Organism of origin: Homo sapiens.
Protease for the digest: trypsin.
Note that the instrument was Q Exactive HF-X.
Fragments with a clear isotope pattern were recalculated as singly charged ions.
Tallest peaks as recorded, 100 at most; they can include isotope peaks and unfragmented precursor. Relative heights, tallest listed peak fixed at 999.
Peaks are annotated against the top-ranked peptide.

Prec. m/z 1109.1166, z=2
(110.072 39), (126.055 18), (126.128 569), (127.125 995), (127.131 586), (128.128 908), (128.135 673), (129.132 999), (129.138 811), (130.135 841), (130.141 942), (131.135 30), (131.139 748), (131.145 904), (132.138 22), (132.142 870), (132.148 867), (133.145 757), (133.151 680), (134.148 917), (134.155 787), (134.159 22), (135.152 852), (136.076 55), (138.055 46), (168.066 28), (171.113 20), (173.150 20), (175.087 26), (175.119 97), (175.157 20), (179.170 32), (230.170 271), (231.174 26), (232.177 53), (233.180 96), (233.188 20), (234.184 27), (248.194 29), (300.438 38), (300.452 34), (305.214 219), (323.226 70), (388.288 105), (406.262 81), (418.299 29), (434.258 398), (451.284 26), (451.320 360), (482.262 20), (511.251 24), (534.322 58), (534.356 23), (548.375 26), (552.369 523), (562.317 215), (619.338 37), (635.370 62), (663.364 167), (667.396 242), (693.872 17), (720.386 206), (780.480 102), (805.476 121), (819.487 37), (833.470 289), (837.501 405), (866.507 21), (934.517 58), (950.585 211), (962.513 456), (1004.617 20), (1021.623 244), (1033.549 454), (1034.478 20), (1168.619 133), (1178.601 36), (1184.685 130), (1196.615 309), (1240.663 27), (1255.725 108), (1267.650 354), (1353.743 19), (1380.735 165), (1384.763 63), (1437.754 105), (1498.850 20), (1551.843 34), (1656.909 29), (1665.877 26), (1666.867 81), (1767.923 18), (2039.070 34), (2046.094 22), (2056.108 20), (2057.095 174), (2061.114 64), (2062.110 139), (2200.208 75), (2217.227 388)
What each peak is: y1 451.320, y2 552.369, y3 667.396, y4 780.480, y5 837.501, y6 950.585, y7 1021.623, y8 1184.685, y9 1255.725, y10 1384.763, b1 434.258, b2 562.317, b3 663.364, b4 720.386, b5 833.470, b6 962.513, b7 1033.549, b8 1196.615, b9 1267.650, b10 1380.735, b11 1437.754, b13 1665.877, y2-18 534.356, y5-18 819.487, b8-18 1178.601, a1 406.262, a2 534.322, a3 635.370, a5 805.476, a6 934.517, a8 1168.619, precursor 2217.227, int. GL 171.113, immonium Y 136.076, whole tag 305.214, reporter 126.128, reporter 127.125, reporter 127.131, reporter 128.128, reporter 128.135, reporter 129.132, reporter 129.138, reporter 130.135, reporter 130.141, reporter 131.135, reporter 131.139, reporter 131.145, reporter 132.138, reporter 132.142, reporter 132.148, reporter 133.145, reporter 133.151, reporter 134.148, reporter 134.155, reporter 134.159, reporter 135.152
Proposed peptide: [TMTpro]-EQTGLEAYALGLDTK[TMTpro], very strong
Mods: a TMTpro tag on the N-terminus and a TMTpro tag on K15 | Molecular formula: C86[13C]14H163N19[15N]4O32 | Monoisotopic mass: 2216.2186 Da | Precursor error: +0.0 ppm | Explained intensity: 91% | Cleavages seen: 14 of 14 | Taxon: Homo sapiens | Measured neutral mass: 2216.219 Da